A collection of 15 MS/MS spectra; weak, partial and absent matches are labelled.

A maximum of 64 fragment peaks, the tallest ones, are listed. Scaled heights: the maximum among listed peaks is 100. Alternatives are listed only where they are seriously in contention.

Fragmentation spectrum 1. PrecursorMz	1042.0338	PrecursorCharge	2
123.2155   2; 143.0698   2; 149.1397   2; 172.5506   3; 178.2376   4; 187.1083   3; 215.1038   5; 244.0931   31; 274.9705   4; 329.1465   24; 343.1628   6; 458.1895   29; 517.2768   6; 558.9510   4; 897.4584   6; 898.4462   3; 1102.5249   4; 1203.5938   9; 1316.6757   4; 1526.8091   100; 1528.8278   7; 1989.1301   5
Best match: DVNEVPLITDEIDISPWK - probable, 90%
Neutral mass: 2082.053 Da; Order taken from the database: D1-V2, P6-L7, T9-I14, S15-K18
Matched peaks: 187.1083 = a2, 215.1038 = b2, 244.0931 = internal-NE, 329.1465 = b3, 343.1628 = internal-VNE, 458.1895 = b4, 517.2768 = y4, 1203.5938 = y10, 1316.6757 = y11, 1526.8091 = y13

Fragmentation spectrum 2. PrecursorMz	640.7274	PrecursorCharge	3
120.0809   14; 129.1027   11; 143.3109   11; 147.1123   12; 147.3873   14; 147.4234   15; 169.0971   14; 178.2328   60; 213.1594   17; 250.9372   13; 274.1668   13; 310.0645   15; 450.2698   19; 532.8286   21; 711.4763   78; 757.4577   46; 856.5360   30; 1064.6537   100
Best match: IPPAAPPIVPAGQPAVLLAK - probable, 90%
Neutral mass: 1919.160 Da; Order taken from the database: I1-A5, P6-I8, P10-Q13, P14-A19
Matched peaks: 129.1027 = y1-18, 147.1123 = y1, 169.0971 = internal-PA, 213.1594 = internal-IV, 450.2698 = b5, 532.8286 = y11^2, 711.4763 = y7, 757.4577 = b8, 856.5360 = b9, 1064.6537 = y11

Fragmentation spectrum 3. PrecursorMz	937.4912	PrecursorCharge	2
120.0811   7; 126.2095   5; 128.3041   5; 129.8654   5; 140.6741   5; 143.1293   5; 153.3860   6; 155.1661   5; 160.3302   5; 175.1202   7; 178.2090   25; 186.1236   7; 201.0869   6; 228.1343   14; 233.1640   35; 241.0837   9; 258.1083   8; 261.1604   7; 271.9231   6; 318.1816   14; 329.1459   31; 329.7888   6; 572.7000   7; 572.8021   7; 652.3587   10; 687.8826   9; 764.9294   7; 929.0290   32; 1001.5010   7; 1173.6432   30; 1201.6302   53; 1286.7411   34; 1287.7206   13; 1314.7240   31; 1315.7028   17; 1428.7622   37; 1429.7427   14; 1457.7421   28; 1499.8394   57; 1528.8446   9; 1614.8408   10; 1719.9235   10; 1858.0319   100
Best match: FIGVGQNRESIINVQEA - probable, 90%
Species: Trichoplusia ni; Neutral mass: 1872.968 Da; Order taken from the database: F1-I2, G5-E9, S10-I11, V14-A17
Matched peaks: 120.0811 = F immonium, 201.0869 = y2-18, 233.1640 = a2, 261.1604 = b2, 318.1816 = b3, 329.1459 = y3-18, 1001.5010 = b9, 1173.6432 = a11, 1201.6302 = b11, 1314.7240 = b12, 1428.7622 = b13, 1457.7421 = y13

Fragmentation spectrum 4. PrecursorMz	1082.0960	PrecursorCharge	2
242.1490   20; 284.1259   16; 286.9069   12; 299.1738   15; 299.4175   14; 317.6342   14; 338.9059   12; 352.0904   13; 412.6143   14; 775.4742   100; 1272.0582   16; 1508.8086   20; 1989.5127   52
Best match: ALGLQATATVFTAMASQVLAAK - uncertain, 60%
Neutral mass: 2162.177 Da
Matched peaks: 242.1490 = b3, 1508.8086 = y15

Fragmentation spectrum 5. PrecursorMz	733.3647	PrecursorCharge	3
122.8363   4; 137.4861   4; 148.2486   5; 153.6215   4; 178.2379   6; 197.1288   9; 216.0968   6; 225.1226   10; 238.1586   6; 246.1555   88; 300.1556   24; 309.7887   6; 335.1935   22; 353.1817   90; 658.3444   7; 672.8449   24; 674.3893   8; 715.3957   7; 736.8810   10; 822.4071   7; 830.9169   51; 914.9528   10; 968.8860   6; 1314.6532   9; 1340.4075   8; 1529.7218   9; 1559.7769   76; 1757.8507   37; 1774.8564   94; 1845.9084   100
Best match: [-17.0265]-QLQANTSQGEESKRPSLDAR - probable, 90%
Species: Trichoplusia ni; Neutral mass: 2197.072 Da; Order taken from the database: Q1-L2, G9-R14, P15-D18, A19-R20
Matched peaks: 197.1288 = a2, 216.0968 = internal-NT, 225.1226 = b2, 246.1555 = y2, 300.1556 = internal-LDA, 353.1817 = b3, 658.3444 = y6, 672.8449 = y12^2, 736.8810 = y13^2, 822.4071 = y15-17^2, 830.9169 = y15^2, 914.9528 = y17-17^2, 1559.7769 = y14, 1757.8507 = y16-17, 1774.8564 = y16, 1845.9084 = y17

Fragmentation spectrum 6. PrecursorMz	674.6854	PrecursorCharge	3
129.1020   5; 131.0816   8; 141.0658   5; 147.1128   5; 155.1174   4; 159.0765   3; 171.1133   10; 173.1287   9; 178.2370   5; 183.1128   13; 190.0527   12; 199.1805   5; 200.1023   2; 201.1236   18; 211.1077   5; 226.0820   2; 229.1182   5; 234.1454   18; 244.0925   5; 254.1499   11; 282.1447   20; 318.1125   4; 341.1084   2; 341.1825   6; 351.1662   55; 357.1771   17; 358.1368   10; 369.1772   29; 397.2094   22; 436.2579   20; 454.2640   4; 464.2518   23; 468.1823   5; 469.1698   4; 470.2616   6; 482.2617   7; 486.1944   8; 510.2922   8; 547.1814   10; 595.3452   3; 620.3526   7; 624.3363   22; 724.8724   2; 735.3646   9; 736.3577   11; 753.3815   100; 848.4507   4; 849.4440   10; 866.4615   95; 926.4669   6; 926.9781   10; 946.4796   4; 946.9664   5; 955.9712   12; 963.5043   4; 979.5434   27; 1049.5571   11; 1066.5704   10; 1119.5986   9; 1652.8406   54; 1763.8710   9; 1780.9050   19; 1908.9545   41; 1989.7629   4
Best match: LGAQFGITRDEVDNFALR - secure, 99%
Species: Trichoplusia ni; Neutral mass: 2021.034 Da; Order taken from the database: I7-D10, E11-V12, N14-R18
Matched peaks: 171.1133 = b2, 464.2518 = b9-17^2, 620.3526 = y5, 724.8724 = y12^2, 735.3646 = y6, 753.3815 = y13^2, 926.4669 = y16^2, 946.4796 = y8-17, 963.5043 = y8, 1652.8406 = y14, 1763.8710 = y15-17, 1780.9050 = y15, 1908.9545 = y17

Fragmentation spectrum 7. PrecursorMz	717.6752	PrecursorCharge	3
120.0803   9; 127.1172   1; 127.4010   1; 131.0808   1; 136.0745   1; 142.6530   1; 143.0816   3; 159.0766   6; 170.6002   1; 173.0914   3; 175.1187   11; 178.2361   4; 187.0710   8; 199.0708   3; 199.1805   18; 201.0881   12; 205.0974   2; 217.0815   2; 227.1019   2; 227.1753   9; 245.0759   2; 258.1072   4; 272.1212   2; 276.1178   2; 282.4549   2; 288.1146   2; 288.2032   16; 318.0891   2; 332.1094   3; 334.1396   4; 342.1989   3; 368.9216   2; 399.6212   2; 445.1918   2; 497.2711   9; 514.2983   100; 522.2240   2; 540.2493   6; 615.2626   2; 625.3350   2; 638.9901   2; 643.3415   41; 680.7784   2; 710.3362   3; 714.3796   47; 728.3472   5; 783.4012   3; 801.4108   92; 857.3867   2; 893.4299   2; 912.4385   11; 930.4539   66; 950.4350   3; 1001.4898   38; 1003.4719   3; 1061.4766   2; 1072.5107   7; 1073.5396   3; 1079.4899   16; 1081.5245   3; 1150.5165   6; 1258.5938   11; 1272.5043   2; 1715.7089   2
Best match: LLDESSTFGEAAESAEPELR - secure, 99%
Species: Trichoplusia ni; Neutral mass: 2150.004 Da; Order taken from the database: E4-F8, G9-E10, P17-E18
Matched peaks: 120.0803 = F immonium, 131.0808 = internal-SA-28, 143.0816 = internal-AA, 159.0766 = internal-SA, 173.0914 = internal-EA-28, 175.1187 = y1, 187.0710 = internal-GE, 199.0708 = internal-ES-18, 199.1805 = a2, 201.0881 = internal-EA, 205.0974 = internal-FG, 217.0815 = internal-ES, 227.1019 = internal-EP, 227.1753 = b2, 245.0759 = internal-DE, 258.1072 = internal-GEA, 276.1178 = internal-SST, 288.2032 = y2, 332.1094 = internal-DES, 334.1396 = internal-FGE, 342.1989 = b3, 445.1918 = internal-LDES, 497.2711 = y4-17, 514.2983 = y4, 625.3350 = y5-18, 643.3415 = y5, 714.3796 = y6, 728.3472 = b7-18, 783.4012 = y7-18, 801.4108 = y7, 893.4299 = b8, 912.4385 = y8-18, 930.4539 = y8, 1001.4898 = y9, 1061.4766 = b10-18, 1079.4899 = b10, 1150.5165 = b11, 1258.5938 = y12

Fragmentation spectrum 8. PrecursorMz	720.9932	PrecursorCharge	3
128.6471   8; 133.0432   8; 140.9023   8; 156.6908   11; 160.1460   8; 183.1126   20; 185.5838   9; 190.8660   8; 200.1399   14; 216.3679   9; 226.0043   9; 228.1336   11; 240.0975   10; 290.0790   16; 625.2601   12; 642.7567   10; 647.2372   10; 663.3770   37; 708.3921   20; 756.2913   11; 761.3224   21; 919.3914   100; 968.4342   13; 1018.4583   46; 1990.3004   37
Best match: QVC[+57.0215]EEQQQLVSAHC[+57.0215]STEK - uncertain, 60%
Neutral mass: 2159.958 Da
Matched peaks: 133.0432 = C(cam) immonium, 200.1399 = a2, 228.1336 = b2, 290.0790 = internal-C[+57.0215]E, 756.2913 = b6-18, 761.3224 = y6, 919.3914 = y8, 1018.4583 = y9

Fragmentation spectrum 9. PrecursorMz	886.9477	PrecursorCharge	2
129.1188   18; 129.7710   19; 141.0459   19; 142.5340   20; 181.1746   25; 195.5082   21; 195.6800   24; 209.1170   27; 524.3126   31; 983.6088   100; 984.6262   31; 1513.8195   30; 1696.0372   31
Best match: MQGGDDWPLAEIISIK - uncertain, 60%
Neutral mass: 1771.881 Da
Matched peaks: 983.6088 = y9, 1513.8195 = y14

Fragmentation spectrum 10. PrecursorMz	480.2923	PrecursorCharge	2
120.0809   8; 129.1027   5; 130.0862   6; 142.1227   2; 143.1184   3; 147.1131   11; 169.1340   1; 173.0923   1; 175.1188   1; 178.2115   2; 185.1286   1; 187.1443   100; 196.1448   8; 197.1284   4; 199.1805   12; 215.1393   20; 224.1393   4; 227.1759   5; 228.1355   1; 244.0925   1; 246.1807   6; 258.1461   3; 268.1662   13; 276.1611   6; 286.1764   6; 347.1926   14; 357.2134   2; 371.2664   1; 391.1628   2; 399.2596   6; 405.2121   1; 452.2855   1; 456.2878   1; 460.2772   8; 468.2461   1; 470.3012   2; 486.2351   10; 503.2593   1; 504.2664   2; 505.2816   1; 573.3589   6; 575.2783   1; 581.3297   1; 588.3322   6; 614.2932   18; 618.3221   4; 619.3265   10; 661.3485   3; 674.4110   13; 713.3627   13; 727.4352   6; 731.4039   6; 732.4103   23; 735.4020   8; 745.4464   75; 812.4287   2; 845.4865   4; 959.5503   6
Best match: TIATLIAEK - secure, 99%
Species: Trichoplusia ni; Neutral mass: 958.570 Da; Order taken from the database: T1-I2, A7-E8
Matched peaks: 129.1027 = y1-18, 130.0862 = y1-17, 147.1131 = y1, 173.0923 = internal-AT, 185.1286 = internal-IA, 187.1443 = a2, 197.1284 = b2-18, 199.1805 = internal-LI-28, 215.1393 = b2, 227.1759 = internal-LI, 258.1461 = y2-18, 268.1662 = b3-18, 286.1764 = b3, 347.1926 = y3, 399.2596 = internal-IATL, 460.2772 = y4, 573.3589 = y5, 674.4110 = y6, 727.4352 = y7-18, 745.4464 = y7

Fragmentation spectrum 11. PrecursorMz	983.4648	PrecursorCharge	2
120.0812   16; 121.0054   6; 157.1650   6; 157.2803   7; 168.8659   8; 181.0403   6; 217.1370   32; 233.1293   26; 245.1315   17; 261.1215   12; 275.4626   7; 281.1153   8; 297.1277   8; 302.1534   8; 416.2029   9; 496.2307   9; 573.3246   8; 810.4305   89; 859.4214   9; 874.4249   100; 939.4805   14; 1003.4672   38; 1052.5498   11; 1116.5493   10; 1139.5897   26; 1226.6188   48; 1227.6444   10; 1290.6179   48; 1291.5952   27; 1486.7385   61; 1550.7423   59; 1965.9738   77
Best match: MLGNPYSSLEPGM[+15.9949]GPLMR - favoured, 75%; else MLGNPYSSLEPGMGPLM[+15.9949]R - outside chance, 15%
These differ only in where the modification sits.
Neutral mass: 1964.915 Da
Matched peaks for the first candidate: 217.1370 = a2, 233.1293 = internal-PY-28, 245.1315 = b2, 261.1215 = internal-PY, 302.1534 = b3, 416.2029 = b4, 496.2307 = b5-17, 573.3246 = y5, 810.4305 = y8-64, 874.4249 = y8, 1003.4672 = y9, 1052.5498 = y10-64, 1116.5493 = y10, 1139.5897 = y11-64, 1226.6188 = y12-64, 1290.6179 = y12, 1486.7385 = y14-64, 1550.7423 = y14

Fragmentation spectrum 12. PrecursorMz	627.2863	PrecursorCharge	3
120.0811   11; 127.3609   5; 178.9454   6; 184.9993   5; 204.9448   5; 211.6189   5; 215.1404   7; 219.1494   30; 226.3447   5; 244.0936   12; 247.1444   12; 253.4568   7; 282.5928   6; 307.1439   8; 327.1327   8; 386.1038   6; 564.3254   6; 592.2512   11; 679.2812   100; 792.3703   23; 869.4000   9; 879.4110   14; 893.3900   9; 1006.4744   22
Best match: NETLVSENNSLSADC[+57.0215]AR - probable, 90%
Species: Trichoplusia ni; Neutral mass: 1878.837 Da; Order taken from the database: N1-E2, T3-N9, A13-R17
Matched peaks: 215.1404 = internal-TL, 244.0936 = b2, 327.1327 = b3-18, 592.2512 = y5, 679.2812 = y6, 792.3703 = y7, 869.4000 = b8-18, 879.4110 = y8

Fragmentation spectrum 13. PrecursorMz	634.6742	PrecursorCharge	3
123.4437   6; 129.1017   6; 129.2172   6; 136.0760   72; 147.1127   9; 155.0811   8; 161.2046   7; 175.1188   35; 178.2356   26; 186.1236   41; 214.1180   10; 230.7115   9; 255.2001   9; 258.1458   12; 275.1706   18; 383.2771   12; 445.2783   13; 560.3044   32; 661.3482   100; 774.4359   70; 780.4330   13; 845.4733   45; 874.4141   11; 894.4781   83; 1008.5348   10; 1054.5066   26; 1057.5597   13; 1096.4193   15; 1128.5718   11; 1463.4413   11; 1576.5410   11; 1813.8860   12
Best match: LLRPGNENYAITDAVQK - secure, 99%
Species: Trichoplusia ni; Neutral mass: 1901.001 Da; Order taken from the database: L1-R3, P4-E7, A14-V15
Matched peaks: 129.1017 = y1-18, 136.0760 = Y immonium, 147.1127 = y1, 155.0811 = internal-PG, 258.1458 = y2-17, 275.1706 = y2, 383.2771 = b3, 445.2783 = y4, 560.3044 = y5, 661.3482 = y6, 774.4359 = y7, 780.4330 = b7, 845.4733 = y8, 894.4781 = b8, 1008.5348 = y9, 1128.5718 = b10

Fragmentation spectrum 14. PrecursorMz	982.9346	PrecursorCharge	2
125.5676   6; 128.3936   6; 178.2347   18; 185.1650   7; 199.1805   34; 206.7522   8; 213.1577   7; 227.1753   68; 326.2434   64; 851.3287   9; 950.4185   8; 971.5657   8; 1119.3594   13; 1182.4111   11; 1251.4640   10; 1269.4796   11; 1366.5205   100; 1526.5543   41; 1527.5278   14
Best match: LIVIC[+57.0215]PSSEDDDEEDTK - probable, 90%
Neutral mass: 1963.855 Da; Order taken from the database: S8-D10, D11-K17
Matched peaks: 199.1805 = a2, 227.1753 = b2, 326.2434 = b3, 851.3287 = y7, 1182.4111 = y10, 1251.4640 = y11-18, 1269.4796 = y11, 1366.5205 = y12, 1526.5543 = y13

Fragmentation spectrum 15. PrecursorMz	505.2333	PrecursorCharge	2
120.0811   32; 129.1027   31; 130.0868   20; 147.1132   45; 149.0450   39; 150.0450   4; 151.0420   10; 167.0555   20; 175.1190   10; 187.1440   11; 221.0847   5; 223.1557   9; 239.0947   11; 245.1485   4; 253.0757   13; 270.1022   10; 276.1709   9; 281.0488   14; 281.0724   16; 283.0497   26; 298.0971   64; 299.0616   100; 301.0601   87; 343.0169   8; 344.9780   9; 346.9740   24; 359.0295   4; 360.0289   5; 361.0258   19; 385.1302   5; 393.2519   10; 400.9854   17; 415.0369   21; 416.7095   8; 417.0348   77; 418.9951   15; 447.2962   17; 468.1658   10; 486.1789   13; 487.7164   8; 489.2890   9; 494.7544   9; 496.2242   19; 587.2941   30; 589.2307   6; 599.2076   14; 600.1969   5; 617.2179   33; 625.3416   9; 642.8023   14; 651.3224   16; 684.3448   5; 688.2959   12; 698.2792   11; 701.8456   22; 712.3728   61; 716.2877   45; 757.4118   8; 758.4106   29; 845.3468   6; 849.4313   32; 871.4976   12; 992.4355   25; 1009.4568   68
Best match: C[+57.0215]HSTMVFK - secure, 99%
Neutral mass: 1008.452 Da; Order taken from the database: none
Matched peaks: 120.0811 = F immonium, 129.1027 = y1-18, 130.0868 = y1-17, 147.1132 = y1, 270.1022 = a2, 276.1709 = y2-18, 298.0971 = b2, 385.1302 = b3, 393.2519 = y3, 416.7095 = y7-17^2, 468.1658 = b4-18, 486.1789 = b4, 599.2076 = b5-18, 617.2179 = b5, 625.3416 = y5, 688.2959 = a6, 698.2792 = b6-18, 712.3728 = y6, 716.2877 = b6, 845.3468 = b7-18, 849.4313 = y7, 1009.4568 = parent

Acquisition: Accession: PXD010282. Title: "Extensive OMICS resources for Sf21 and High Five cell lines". Organisms in this study: Spodoptera frugiperda and Trichoplusia ni. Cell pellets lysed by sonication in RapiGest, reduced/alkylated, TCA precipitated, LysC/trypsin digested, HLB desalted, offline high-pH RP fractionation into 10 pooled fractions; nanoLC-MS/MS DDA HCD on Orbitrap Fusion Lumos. Enzymatic digestion was performed using trypsin. Fragments with a clear isotope pattern were recalculated as singly charged ions.